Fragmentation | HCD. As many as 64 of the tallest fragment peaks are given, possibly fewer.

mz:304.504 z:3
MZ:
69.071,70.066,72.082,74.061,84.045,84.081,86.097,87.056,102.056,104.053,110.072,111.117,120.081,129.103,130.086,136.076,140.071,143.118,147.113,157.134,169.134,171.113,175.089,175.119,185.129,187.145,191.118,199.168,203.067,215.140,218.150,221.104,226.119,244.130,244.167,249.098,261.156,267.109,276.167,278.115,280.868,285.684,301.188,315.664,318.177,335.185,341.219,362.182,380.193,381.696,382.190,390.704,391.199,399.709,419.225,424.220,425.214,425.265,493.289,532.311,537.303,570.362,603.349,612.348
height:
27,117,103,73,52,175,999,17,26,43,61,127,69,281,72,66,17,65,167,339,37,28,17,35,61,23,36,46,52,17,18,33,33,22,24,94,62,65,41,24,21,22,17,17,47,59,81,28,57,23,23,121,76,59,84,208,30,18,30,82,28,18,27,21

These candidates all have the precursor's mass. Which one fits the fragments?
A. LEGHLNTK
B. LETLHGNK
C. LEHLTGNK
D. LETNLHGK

Option C, LEHLTGNK.

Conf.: 99%
Labelled peaks: 86.097: Imm-L/I; 129.103: y1-H2O; 84.081: Imm-K-NH3; 147.113: y1; 390.704: y7-H2O++; 249.098: EH-H2O internal; 419.225: y4; 532.311: y5; 391.199: y7-NH3++; 74.061: y1++; 130.086: y1-NH3; 267.109: EH internal; 261.156: y2; 110.072: Imm-H; 399.709: y7++; 335.185: y6++; 380.193: b3; 84.045: Imm-E-H2O; 318.177: y3; 362.182: b3-H2O; 102.056: Imm-E; 244.130: y2-NH3; 215.140: a2; 87.056: Imm-N